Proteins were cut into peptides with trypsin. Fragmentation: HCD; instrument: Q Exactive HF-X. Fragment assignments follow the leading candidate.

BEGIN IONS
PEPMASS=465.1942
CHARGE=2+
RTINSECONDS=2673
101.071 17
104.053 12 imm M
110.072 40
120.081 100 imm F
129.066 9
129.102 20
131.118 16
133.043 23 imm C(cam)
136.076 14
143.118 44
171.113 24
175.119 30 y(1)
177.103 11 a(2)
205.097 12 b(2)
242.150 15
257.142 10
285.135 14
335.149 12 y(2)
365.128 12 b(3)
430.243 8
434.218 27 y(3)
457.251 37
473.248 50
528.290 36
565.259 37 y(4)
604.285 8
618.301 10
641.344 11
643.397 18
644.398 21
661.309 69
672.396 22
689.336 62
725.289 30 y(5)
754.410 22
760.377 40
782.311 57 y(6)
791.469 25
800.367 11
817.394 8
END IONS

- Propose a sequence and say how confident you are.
  FGC(cam)MVC(cam)R
Est. probability: 0.99

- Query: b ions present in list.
  b2 and b3.